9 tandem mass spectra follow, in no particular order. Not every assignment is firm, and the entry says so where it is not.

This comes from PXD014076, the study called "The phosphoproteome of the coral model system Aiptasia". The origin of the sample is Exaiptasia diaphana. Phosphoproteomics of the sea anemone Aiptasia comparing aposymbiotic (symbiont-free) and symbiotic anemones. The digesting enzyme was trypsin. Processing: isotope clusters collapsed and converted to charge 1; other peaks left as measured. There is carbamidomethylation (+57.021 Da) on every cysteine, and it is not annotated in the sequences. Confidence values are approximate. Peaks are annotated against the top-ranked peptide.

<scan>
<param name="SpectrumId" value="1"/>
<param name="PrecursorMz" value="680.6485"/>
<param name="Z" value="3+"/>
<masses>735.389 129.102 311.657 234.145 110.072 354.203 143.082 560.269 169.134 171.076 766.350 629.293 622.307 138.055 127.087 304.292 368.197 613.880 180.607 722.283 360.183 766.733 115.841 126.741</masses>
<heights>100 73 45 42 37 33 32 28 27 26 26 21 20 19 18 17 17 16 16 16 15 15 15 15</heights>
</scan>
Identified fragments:
234.145 → y2
560.269 → y5
622.307 → b6
311.657 → b6^2+
735.389 → b7
368.197 → b7^2+
129.102 → y1-H2O
629.293 → y6-H3PO4
766.350 → y7-H3PO4
110.072 → immonium H
Possible identities:
1. KGQGHNLPVGTSHS(ph)PNDSK: 90%

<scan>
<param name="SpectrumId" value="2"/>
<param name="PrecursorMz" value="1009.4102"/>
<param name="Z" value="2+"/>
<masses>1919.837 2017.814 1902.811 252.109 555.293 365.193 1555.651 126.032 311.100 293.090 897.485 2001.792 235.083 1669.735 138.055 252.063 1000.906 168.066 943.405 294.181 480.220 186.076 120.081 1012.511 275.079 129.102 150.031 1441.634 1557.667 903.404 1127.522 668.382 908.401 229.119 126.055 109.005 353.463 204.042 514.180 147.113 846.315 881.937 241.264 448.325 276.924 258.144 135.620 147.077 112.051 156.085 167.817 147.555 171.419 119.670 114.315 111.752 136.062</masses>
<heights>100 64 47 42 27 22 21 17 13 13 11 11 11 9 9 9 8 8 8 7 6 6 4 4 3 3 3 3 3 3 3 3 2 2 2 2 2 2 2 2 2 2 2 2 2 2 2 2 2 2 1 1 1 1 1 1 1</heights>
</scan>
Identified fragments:
147.113 → y1
294.181 → y2
555.293 → y5
668.382 → y6
897.485 → y8
1012.511 → y9
252.109 → b2
365.193 → b3
480.220 → b4
129.102 → y1-H2O
1555.651 → y14-H3PO4
903.404 → y16-H3PO4^2+
235.083 → b2-NH3
1000.906 → precursor-NH3^2+
2017.814 → precursor
120.081 → immonium F
Possible identities:
1. NHIDS(ph)DEDDQTIGGFFK: 99%

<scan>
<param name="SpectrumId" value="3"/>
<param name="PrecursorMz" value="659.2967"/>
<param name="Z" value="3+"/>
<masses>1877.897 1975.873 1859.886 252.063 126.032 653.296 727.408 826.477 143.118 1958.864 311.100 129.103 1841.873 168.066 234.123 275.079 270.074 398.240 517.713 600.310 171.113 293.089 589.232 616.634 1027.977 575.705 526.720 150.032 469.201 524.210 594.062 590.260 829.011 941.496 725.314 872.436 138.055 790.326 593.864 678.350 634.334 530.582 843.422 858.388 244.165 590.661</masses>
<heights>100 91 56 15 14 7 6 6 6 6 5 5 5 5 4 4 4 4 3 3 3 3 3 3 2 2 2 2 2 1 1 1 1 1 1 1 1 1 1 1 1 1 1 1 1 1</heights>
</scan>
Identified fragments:
244.165 → y2
171.113 → y3^2+
398.240 → y4
727.408 → y7
826.477 → y8
941.496 → y9
524.210 → b5
575.705 → b10^2+
129.103 → y1-H2O
634.334 → y12-H3PO4^2+
469.201 → b9-H3PO4^2+
526.720 → b10-H3PO4^2+
653.296 → precursor-H2O^3+
1975.873 → precursor
Possible identities:
1. (pyro)-QSSTHSS(ph)KEDVSNKGPPK: 80%
2. (pyro)-QSSTHS(ph)SKEDVSNKGPPK: 5%
Too few site-determining ions to place the modification firmly.

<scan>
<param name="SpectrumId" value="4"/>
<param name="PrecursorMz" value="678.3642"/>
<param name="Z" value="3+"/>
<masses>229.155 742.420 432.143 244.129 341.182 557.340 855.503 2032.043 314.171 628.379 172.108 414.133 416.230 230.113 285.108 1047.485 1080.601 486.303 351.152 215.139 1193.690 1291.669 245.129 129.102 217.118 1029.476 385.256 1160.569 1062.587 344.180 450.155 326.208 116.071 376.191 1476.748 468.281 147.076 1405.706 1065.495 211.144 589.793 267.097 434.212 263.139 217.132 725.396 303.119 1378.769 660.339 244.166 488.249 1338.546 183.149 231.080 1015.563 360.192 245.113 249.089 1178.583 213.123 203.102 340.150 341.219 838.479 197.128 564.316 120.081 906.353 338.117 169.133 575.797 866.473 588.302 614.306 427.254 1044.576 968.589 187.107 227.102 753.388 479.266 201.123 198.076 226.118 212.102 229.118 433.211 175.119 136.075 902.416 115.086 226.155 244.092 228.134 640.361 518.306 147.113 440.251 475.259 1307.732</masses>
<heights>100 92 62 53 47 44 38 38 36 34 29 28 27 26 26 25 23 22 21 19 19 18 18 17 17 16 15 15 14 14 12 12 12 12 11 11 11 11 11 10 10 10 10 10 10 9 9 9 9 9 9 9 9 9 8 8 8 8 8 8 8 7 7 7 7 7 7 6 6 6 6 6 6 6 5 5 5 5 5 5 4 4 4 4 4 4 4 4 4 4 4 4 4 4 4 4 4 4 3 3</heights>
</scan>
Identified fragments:
175.119 → y1
385.256 → y3
486.303 → y4
557.340 → y5
628.379 → y6
742.420 → y7
855.503 → y8
968.589 → y9
129.102 → b2^2+
1065.495 → b9
1178.583 → b10
589.793 → b10^2+
1291.669 → b11
1405.706 → b12
1476.748 → b13
725.396 → y7-NH3
838.479 → y8-NH3
866.473 → b8-H3PO4
1047.485 → b9-H2O
1080.601 → b10-H3PO4
1160.569 → b10-H2O
1193.690 → b11-H3PO4
1307.732 → b12-H3PO4
1378.769 → b13-H3PO4
226.118 → int(AAT-H2O)
244.129 → int(AAT)
341.182 → int(AATP)
341.219 → int(LLN)
Possible identities:
1. KKPS(ph)LDQSTLLNAATPIR: 80%
2. KKPSLDQS(ph)TLLNAATPIR: 20%
Too few site-determining ions to place the modification firmly.

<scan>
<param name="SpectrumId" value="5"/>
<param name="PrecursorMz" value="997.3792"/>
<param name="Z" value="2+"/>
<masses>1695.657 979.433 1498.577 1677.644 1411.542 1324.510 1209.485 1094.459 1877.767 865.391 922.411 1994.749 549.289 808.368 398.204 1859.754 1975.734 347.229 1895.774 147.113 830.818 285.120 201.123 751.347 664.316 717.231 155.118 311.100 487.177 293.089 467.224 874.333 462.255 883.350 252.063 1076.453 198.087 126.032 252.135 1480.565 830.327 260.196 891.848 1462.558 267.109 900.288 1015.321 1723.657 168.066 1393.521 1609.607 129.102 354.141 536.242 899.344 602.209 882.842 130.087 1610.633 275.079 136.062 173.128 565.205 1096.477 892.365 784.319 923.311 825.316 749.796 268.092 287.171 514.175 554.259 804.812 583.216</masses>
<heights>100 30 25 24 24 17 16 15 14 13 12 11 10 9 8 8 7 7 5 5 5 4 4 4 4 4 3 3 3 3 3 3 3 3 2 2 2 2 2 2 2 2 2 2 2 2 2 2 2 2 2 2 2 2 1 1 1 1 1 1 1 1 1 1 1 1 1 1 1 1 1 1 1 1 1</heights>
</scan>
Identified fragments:
147.113 → y1
260.196 → y2
347.229 → y3
462.255 → y4
549.289 → y5
664.316 → y6
751.347 → y7
808.368 → y8
865.391 → y9
922.411 → y10
979.433 → y11
1094.459 → y12
1209.485 → y13
1324.510 → y14
1411.542 → y15
1498.577 → y16
749.796 → y16^2+
201.123 → b2
583.216 → b5
900.288 → b8
1015.321 → b9
129.102 → y1-H2O
130.087 → y1-NH3
1076.453 → y12-H2O
1393.521 → y15-H2O
1480.565 → y16-H2O
1609.607 → y17-NH3
804.812 → y17-H2O^2+
1695.657 → y18-H3PO4
891.848 → y19-H3PO4^2+
398.204 → b4-H3PO4
565.205 → b5-H2O
173.128 → a2
Possible identities:
1. LSS(ph)QSSDDDGGGGSDSDSLK: 95%
2. LS(ph)SQSSDDDGGGGSDSDSLK: 5%
Too few site-determining ions to place the modification firmly.

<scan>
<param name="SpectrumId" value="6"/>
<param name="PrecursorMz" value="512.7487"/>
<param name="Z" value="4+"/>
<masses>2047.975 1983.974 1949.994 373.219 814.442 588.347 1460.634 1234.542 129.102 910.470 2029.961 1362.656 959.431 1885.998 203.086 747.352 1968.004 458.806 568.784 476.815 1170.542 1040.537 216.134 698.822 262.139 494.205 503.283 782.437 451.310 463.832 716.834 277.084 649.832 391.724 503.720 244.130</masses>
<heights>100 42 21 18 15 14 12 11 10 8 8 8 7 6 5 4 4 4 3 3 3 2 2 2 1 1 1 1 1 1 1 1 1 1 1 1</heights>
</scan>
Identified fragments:
373.219 → y3
588.347 → y5
814.442 → y7
1040.537 → y9
1234.542 → b10
1460.634 → b12
910.470 → b8-H3PO4
1170.542 → b10-CH4SO
568.784 → b10-H3PO4^2+
1362.656 → b12-H3PO4
2047.975 → precursor
Possible identities:
1. GRQPM(ox)RVS(ph)PEPESKPTR: 90%

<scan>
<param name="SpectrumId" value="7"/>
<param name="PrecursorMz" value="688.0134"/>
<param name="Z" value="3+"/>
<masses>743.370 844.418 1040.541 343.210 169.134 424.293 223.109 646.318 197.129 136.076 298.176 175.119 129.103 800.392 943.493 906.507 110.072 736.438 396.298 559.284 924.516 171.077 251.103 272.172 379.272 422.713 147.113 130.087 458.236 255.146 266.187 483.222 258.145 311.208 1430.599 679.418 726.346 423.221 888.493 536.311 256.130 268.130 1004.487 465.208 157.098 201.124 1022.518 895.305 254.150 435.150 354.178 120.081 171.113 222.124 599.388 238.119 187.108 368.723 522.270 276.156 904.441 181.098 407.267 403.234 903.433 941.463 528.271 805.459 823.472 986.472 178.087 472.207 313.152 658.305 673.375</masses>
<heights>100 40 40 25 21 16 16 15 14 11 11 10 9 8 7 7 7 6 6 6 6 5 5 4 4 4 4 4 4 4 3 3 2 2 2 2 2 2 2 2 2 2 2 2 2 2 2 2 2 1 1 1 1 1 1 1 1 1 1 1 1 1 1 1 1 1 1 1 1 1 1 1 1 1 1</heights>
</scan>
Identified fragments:
175.119 → y1
272.172 → y2
343.210 → y3
458.236 → y4
559.284 → y5
646.318 → y6
743.370 → y7
844.418 → y8
422.713 → y8^2+
943.493 → y9
1040.541 → y10
522.270 → b4
255.146 → y2-NH3
726.346 → y7-NH3
311.208 → b3-H3PO4
424.293 → b4-H3PO4
679.418 → b7-H3PO4
736.438 → b8-H3PO4
368.723 → b8-H3PO4^2+
823.472 → b9-H3PO4
903.433 → b9-H2O
924.516 → b10-H3PO4
1004.487 → b10-H2O
169.134 → int(PV-CO)
197.129 → int(PV)
201.124 → int(VT)
238.119 → int(PSA-H2O)
256.130 → int(PSA)
298.176 → int(IPS)
313.152 → int(PSAG)
472.207 → int(PSTDA)
904.441 → b9-H2O isotope
Possible identities:
1. KIS(ph)IPSAGSTPVTPSTDAPR: 95%

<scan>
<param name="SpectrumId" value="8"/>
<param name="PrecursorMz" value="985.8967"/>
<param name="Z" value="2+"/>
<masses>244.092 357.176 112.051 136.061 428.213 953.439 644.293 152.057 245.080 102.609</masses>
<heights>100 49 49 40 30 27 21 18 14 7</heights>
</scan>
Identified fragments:
244.092 → b2
357.176 → b3
428.213 → b4
644.293 → b6
245.080 → y2-H2O
Possible identities:
1. DQIAESLQDALQS(ph)DNED: 85%
2. anything else: 15%

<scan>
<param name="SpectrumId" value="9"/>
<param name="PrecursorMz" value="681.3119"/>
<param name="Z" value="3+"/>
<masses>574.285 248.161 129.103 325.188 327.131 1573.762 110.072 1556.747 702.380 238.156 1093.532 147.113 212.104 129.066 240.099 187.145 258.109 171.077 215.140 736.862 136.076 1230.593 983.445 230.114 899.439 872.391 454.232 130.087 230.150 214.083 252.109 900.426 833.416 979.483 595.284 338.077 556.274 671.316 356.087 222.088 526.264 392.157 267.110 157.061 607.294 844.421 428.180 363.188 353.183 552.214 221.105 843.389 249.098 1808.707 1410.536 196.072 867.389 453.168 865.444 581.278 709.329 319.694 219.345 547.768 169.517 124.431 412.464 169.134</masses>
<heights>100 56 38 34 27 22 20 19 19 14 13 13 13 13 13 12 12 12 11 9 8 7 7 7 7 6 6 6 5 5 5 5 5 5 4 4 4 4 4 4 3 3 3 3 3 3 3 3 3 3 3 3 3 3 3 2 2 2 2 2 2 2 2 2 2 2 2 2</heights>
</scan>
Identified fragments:
147.113 → y1
248.161 → y2
363.188 → y3
574.285 → y5
702.380 → y6
865.444 → y7
979.483 → y8
1093.532 → y9
1230.593 → y10
736.862 → y12^2+
1573.762 → y13
356.087 → b3
129.103 → y1-H2O
130.087 → y1-NH3
230.150 → y2-H2O
230.114 → y4-H2O^2+
556.274 → y5-H2O
671.316 → y11-H2O^2+
1556.747 → y13-NH3
157.061 → b2-H3PO4
258.109 → b3-H3PO4
338.077 → b3-H2O
187.145 → int(TL-CO)
212.104 → int(PN)
215.140 → int(TL)
249.098 → int(EH-H2O)
252.109 → int(HN)
267.110 → int(EH)
327.131 → int(PND)
392.157 → int(NNY)
428.180 → int(PNDT)
110.072 → immonium H
136.076 → immonium Y
Possible identities:
1. SS(ph)TLTLEHNNYKPNDTK: 60%
2. S(ph)STLTLEHNNYKPNDTK: 35%
Too few site-determining ions to place the modification firmly.